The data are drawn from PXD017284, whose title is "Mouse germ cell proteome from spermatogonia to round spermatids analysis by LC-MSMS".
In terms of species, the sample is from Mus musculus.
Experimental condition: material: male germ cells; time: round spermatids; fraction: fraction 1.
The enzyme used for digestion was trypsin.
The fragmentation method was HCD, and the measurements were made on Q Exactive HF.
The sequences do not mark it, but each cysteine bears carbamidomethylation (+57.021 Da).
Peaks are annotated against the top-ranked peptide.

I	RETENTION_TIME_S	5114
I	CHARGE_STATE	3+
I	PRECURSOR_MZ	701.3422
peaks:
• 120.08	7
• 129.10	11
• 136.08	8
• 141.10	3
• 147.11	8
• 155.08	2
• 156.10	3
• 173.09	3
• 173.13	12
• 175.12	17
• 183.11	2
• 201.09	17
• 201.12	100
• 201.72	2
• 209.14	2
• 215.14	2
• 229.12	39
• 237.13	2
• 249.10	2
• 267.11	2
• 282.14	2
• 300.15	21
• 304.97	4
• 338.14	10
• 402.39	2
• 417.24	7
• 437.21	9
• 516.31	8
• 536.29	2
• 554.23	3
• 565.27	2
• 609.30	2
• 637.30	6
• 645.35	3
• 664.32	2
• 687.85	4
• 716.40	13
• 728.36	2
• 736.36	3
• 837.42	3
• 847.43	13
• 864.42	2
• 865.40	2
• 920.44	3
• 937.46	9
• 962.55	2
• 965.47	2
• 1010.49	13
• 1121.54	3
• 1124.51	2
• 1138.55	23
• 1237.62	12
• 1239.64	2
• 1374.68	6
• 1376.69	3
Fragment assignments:
175.12 y1 +R
417.24 y3 +IE
516.31 y4 +V
645.35 y5 +E
716.40 y6 +A
847.43 y7 +M
1010.49 y8 +Y
1138.55 y9 +Q
1237.62 y10 +V
1374.68 y11 +H
687.85 y11++
837.42 y14++ +VAE
937.46 y16++ +AE
229.12 b2 +DL
300.15 b3 +A
865.40 b8
1121.54 y9-NH3
282.14 b3-H2O
201.12 a2
209.14 HV-CO internal
237.13 HV internal
249.10 EH-H2O internal
267.11 EH internal
338.14 AEH internal
437.21 VAEH internal
136.08 Y immonium
Candidate: DLAEVAEHVQYMAEVIER
Certainty: 99%
Chemical formula: C91H144N24O31S
Calculated monoisotopic mass: 2101.0150 Da
Error: -4.9 ppm
Bonds covered: 13 of 17
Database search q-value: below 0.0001
Protein match: Geminin (Gmnn, O88513)
Residues whose order the peaks leave open: D1-L2, V5-E7, I16-E17